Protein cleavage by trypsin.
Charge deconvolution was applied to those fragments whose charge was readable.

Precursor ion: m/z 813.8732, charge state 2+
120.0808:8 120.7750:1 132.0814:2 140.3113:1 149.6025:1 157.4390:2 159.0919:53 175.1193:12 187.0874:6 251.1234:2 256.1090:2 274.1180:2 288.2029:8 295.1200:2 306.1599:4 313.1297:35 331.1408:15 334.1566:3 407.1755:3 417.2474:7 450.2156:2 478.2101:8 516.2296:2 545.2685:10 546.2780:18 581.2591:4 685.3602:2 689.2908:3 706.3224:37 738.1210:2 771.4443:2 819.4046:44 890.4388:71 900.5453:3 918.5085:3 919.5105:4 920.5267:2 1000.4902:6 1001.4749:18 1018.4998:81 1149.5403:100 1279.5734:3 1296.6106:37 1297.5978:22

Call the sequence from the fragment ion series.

The precursor sits at m/z 813.8732 with charge 2+, so the neutral mass is 1625.732 Da.

Take water plus a proton (19.018) as the start and read the y series from the C-terminus:
y1 175.1193: +156.1015 = R
y2 288.2029: +113.0836 = L/I
y3 417.2474: +129.0445 = E
y5 706.3224: +289.0750 = possibly C(+57.02) + E (order not shown)
y6 819.4046: +113.0822 = L/I
y7 890.4388: +71.0342 = A
y8 1018.4998: +128.0610 = Q
y9 1149.5403: +131.0405 = M
y10 1296.6106: +147.0703 = F
Taking the last y ion from MH+ leaves 330.13 = a stretch that the mass alone does not identify

b series, read from the N-terminus, beginning at a proton (1.007):
b(n) 331.1408: +330.1335 = a stretch that the mass alone does not identify
b(n) 478.2101: +147.0693 = F

Together the steps give (330.1335 Da)FMQAL(289.0750 Da)ELR, with each open stretch written as its mass. Read L as L or I.

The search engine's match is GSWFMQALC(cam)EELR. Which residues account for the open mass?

Gap 330.1335 -> GSW (330.133)
Gap 289.0750 -> C(cam)E (289.073)
Total: 1625.733 Da calculated, 1625.732 Da from the precursor.

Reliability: 99%
Identified fragments: F immonium (120.08) | W immonium (159.09) | y1 (175.12) | int SW-H2O (256.11) | int SW (274.12) | y2 (288.20) | int WF-CO (306.16) | b3-H2O (313.13) | b3 (331.14) | int WF (334.16) | int FMQ (407.18) | y3 (417.25) | a4 (450.22) | b4 (478.21) | y5-NH3 (689.29) | y5 (706.32) | y6 (819.40) | y7 (890.44) | y8-H2O (1000.49) | y8-NH3 (1001.47) | y8 (1018.50) | y9 (1149.54) | y10-NH3 (1279.57) | y10 (1296.61)